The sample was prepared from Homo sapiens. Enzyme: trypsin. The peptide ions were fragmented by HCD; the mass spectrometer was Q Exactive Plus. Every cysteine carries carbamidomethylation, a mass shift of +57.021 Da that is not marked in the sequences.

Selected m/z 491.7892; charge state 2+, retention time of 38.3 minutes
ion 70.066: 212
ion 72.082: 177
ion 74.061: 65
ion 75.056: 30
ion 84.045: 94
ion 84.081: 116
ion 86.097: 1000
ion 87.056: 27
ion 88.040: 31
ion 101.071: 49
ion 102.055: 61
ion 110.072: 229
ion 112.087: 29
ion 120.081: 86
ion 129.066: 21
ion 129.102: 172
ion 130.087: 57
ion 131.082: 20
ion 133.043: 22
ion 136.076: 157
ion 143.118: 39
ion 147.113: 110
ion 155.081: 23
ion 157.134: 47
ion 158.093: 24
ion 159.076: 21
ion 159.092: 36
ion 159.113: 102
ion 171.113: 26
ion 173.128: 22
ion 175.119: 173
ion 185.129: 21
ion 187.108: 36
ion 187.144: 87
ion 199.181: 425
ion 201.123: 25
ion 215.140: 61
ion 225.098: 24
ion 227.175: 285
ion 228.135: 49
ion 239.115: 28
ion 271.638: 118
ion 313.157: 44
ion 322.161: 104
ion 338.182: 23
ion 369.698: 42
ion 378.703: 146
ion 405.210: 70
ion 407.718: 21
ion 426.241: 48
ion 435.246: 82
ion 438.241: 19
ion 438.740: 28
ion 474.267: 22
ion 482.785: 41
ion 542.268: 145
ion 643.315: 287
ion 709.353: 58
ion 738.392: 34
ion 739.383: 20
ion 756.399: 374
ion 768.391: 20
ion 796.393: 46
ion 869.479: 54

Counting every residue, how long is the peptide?
Residue count: 8.

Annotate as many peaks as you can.
immonium L/I	86.097
a(2)	199.181
y(6)	756.399
y(5)	643.315
b(2)	227.175
immonium H	110.072
y(1)	175.119
y(6)(2+)	378.703
y(4)	542.268
y(4)(2+)	271.638
y(5)(2+)	322.161
immonium E-H2O	84.045
internal LT-CO	187.144
y(7)(2+)	435.246
y(3)	405.210
immonium T	74.061
internal LT	215.140
immonium E	102.055
y(7)	869.479
y(7)-H2O(2+)	426.241
y(5)-H2O(2+)	313.157
y(6)-H2O(2+)	369.698
p-H2O(2+)	482.785
y(6)-H2O	738.392
immonium R-NH3	112.087
internal TH	239.115
y(1)-NH3	158.093

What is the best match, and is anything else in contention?
LLLTHTER, 99%